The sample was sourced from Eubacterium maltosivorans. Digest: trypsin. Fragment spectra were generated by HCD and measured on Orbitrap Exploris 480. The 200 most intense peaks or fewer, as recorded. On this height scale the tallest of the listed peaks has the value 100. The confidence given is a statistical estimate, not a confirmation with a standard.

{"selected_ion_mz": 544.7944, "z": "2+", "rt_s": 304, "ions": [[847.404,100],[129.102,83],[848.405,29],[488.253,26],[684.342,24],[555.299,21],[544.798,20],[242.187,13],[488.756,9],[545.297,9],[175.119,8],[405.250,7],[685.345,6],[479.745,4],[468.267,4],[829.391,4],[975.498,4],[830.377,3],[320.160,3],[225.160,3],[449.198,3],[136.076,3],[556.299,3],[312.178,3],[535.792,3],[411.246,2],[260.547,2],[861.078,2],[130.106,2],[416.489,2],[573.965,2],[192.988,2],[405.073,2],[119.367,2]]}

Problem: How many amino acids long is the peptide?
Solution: A total of 9 residues.

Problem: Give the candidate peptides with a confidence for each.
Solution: {"LKYESGVHR": 0.99}

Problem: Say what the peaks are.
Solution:
- immonium Y, 136.08
- y1, 175.12
- b2-NH3, 225.16
- b2, 242.19
- y2, 312.18
- b3, 405.25
- y3, 411.25
- y4, 468.27
- y8-NH3 2+, 479.75
- y8 2+, 488.25
- y8 2+ isotope, 488.76
- prec-H2O 2+, 535.79
- prec 2+, 544.80
- prec 2+ isotope, 545.30
- y5, 555.30
- y5 isotope, 556.30
- y6, 684.34
- y6 isotope, 685.35
- y7-H2O, 829.39
- y7-NH3, 830.38
- y7, 847.40
- y7 isotope, 848.41
- y8, 975.50

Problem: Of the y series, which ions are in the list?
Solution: y1, y2, y3, y4, y5, y6, y7 and y8.

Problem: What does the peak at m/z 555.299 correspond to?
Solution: The peak at m/z 555.299 belongs to y5, i.e. the last 5 residues (SGVHR), charge 1+.